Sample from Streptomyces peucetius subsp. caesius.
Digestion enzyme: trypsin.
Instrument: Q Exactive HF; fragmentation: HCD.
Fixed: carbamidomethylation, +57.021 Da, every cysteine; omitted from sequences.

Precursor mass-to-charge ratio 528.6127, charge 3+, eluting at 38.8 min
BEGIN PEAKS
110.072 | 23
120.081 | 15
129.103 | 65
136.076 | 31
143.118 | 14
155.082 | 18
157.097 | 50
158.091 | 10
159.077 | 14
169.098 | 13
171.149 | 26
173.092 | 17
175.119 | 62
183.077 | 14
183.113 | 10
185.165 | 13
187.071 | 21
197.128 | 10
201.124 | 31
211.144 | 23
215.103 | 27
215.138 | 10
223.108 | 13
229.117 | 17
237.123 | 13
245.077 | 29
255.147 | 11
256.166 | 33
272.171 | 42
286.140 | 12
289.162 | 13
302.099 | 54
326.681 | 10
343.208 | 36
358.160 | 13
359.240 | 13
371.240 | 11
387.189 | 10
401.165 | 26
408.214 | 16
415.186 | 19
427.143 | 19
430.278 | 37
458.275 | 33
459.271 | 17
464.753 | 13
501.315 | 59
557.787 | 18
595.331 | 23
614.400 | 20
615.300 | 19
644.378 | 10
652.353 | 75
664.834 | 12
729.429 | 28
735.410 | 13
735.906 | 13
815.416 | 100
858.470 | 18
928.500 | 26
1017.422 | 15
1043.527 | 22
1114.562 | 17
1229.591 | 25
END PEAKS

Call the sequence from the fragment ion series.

The neutral mass of the precursor (m/z 528.6127, 3+) is 1582.816 Da.

y ladder, starting at 19.018 for water plus a proton, read from the C-terminus:
y1 175.119: +156.101 = R
y2 272.171: +97.052 = P
y3 371.240: +99.069 = V
y4 458.275: +87.035 = S
y5 595.331: +137.056 = H
y6 652.353: +57.022 = G
y7 815.416: +163.063 = Y
y8 928.500: +113.084 = L/I
y9 1043.527: +115.027 = D
y10 1114.562: +71.035 = A
y11 1229.591: +115.029 = D
Step from the final y ion to the whole peptide (MH+): 354.23 = unidentified residues

The b ions, taken from the N-terminus, build up from a proton (1.007):
b? 157.097: +156.090 = maybe R, or G + V; order not shown
b? 256.166: +99.069 = V

Given the precursor mass, the b ion at 256.166 and the y ion at 1229.591 break bonds that are 99.07 apart: V

What the steps support is [156.090 Da]VVDADLYGHSVPR; they leave the rest open. L is written for L/I.

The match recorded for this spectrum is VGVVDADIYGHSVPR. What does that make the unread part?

VG weighs 156.090, for the gap of 156.090.
Peptide mass: 1582.810 Da (calculated).

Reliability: 0.99
Fragment assignments: 175.119: y1, 272.171: y2, 371.240: y3, 458.275: y4, 595.331: y5, 652.353: y6, 326.681: y6++, 815.416: y7, 408.214: y7++, 928.500: y8, 464.753: y8++, 1043.527: y9, 1114.562: y10, 557.787: y10++, 1229.591: y11, 615.300: y11++, 664.834: y12++, 157.097: b2, 256.166: b3, 158.091: y1-NH3, 255.147: y2-NH3, 289.162: y5-H2O++, 129.103: a2, 159.077: int. DA-CO, 187.071: int. DA, 197.128: int. VP, 201.124: int. DI-CO, 215.103: int. VD, 229.117: int. DI, 286.140: int. VDA, 302.099: int. DAD, 401.165: int. VDAD, 110.072: imm. H, 136.076: imm. Y